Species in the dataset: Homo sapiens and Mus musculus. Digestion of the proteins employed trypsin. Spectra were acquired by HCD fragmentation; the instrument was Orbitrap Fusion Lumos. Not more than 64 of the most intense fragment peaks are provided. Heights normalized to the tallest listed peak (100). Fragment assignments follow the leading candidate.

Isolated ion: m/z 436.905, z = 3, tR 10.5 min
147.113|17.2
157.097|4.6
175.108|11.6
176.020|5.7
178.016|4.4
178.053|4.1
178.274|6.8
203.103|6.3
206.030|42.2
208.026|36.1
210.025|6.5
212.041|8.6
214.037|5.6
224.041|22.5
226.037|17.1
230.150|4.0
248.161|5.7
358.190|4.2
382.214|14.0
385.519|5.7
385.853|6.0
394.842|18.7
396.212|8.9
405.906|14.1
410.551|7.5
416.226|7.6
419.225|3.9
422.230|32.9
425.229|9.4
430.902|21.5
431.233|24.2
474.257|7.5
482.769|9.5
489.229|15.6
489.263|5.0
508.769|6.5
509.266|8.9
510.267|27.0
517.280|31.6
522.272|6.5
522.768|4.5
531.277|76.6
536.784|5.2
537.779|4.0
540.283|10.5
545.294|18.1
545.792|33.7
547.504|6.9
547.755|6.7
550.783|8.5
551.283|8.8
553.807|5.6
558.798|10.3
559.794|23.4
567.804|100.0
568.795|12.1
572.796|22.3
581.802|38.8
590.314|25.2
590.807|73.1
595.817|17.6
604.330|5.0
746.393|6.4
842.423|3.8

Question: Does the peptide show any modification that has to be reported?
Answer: No, nothing to report.

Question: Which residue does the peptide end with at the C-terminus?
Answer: K, that is, lysine.

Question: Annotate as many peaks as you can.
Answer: y1 = 147.11 | y2 = 248.16 | y7++ = 425.23 | y9++ = 553.81 | y10++ = 604.33 | b2 = 203.10 | b6++ = 382.21 | b8++ = 474.26 | b9++ = 531.28 | b10++ = 581.80 | y2-H2O = 230.15 | y7-H2O++ = 416.23 | y9-NH3++ = 545.29 | y10-NH3++ = 595.82 | b6-NH3 = 746.39 | b7-NH3++ = 422.23 | b9-H2O++ = 522.27 | b9-NH3++ = 522.77 | b10-H2O++ = 572.80 | a2 = 175.11 | p-H2O+++ = 430.90 | p-NH3+++ = 431.23

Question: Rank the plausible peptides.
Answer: {"TTTRFRPSNTK": "secure"}

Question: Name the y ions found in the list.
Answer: y1, y2, y7, y9 and y10.

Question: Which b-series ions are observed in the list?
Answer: b2, b6, b8, b9 and b10.